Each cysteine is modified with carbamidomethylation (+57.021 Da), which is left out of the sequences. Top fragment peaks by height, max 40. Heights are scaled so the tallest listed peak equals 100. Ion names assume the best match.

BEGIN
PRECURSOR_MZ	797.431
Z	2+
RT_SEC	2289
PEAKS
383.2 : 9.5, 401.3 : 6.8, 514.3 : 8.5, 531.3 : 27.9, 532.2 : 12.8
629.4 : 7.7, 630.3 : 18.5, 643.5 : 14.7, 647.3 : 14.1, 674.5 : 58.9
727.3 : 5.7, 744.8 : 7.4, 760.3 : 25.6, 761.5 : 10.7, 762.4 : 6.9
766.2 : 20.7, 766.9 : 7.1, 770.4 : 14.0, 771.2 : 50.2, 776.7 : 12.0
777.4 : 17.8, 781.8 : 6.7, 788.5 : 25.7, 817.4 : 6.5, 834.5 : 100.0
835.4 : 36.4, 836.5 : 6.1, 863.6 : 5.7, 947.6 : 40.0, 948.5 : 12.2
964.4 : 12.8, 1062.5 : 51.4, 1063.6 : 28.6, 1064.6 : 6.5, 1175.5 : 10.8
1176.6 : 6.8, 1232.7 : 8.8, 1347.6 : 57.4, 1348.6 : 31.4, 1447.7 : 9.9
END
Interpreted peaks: 401.3 b4-H2O | 514.3 b5-H2O or y5-NH3 | 531.3 y5 | 532.2 b5 | 629.4 b6-H2O | 630.3 y6 | 647.3 b6 | 674.5 y13^2 | 760.3 b7 | 761.5 b7 M+1 | 777.4 y7 | 788.5 p-H2O^2 | 834.5 y8 | 835.4 y8 M+1 | 947.6 y9 | 948.5 y9 M+1 | 964.4 b9 | 1062.5 y10 | 1063.6 b10 | 1064.6 b10 M+1 | 1175.5 y11 | 1176.6 y11 M+1 | 1232.7 y12 | 1347.6 y13 | 1447.7 b14
Likeliest peptide: FVN[Deamidated]GLDIGFVGDIVK
ID confidence: high
Close rivals: -
Formula: C75H116N16O22
Theoretical neutral mass: 1592.8450 Da
Explained intensity: 75%
Protein match: Acetylglutamate kinase (argB, A0AAC9W4K4)
Protein positions: 143-157
Residues the ladder does not order: F1-V2, G11-V14

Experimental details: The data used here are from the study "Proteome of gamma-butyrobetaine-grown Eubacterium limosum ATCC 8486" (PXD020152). Organism: Eubacterium limosum. Recorded for this sample: strain: ATCC 8486; genome: CP019962.1; material: cells; treatment: gamma-butyrobetaine as growth substrate; dose: 50 mM; medium: defined anaerobic low salt medium. Enzyme used for proteolysis: trypsin. Mass spectrometer used: Orbitrap Fusion. Expect fragment mass errors of up to 0.5 m/z.